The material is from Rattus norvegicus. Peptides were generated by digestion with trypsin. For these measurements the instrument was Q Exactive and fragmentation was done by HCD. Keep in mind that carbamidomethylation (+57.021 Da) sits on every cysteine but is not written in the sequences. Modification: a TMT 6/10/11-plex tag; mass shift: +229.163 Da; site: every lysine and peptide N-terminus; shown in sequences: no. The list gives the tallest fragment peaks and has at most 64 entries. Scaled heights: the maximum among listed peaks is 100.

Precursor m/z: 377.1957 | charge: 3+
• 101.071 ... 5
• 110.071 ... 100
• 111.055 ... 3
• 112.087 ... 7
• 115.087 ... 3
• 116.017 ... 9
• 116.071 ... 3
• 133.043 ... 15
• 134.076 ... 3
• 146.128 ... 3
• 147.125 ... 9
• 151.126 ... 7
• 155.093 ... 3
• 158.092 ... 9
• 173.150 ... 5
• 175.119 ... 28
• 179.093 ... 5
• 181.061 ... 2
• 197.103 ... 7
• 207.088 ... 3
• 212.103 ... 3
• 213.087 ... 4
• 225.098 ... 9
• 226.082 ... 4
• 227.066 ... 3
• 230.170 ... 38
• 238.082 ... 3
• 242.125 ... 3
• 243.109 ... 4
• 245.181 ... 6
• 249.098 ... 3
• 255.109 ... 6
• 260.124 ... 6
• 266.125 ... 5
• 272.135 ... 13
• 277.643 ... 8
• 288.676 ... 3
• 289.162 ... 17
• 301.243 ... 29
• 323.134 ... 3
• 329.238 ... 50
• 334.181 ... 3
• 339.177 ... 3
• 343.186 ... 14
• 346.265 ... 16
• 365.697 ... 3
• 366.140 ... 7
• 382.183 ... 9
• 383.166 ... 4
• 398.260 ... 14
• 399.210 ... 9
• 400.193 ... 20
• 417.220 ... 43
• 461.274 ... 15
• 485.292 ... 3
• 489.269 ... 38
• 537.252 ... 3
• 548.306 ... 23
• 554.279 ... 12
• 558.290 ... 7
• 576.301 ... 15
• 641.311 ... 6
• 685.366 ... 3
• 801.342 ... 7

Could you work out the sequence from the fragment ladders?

The 3+ precursor at m/z 377.1957 corresponds to a neutral mass of 1128.565 Da.

y series, reading in from the C-terminus, initial value water plus a proton (19.018):
y1 175.119: +156.101 = R
y2 289.162: +114.043 = N
y3 417.220: +128.058 = Q
y4 554.279: +137.059 = H
y5 641.311: +87.032 = S
y6 801.342: +160.031 = C(+57.02)
Between the last y ion and the whole peptide (MH+): 328.23 = V with the terminal +229.16

b series | from N-terminus | start H+ (1.007):
b1 329.238: +328.231 = V with the terminal +229.16
b2 489.269: +160.031 = C(+57.02)
b3 576.301: +87.032 = S

Record: peptide VCSHQNR, matched; mass 1128.566 Da, calculated.

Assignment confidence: very strong, 99%
Annotated peaks: imm(Q) = 101.071, imm(H) = 110.071, imm(R-NH3) = 112.087, imm(C(cam)) = 133.043, y1-NH3+ = 158.092, y1+ = 175.119, int. SH-CO = 197.103, int. SH-H2O = 207.088, int. SH = 225.098, intact tag = 230.170, int. QN = 243.109, int. HQ = 266.125, y2-NH3+ = 272.135, y4++ = 277.643, y2+ = 289.162, a1+ = 301.243, b1+ = 329.238, y3-H2O+ = 399.210, y3-NH3+ = 400.193, y3+ = 417.220, a2+ = 461.274, b2+ = 489.269, y4-NH3+ = 537.252, a3+ = 548.306, y4+ = 554.279, b3-H2O+ = 558.290, b3+ = 576.301, y5+ = 641.311, y6+ = 801.342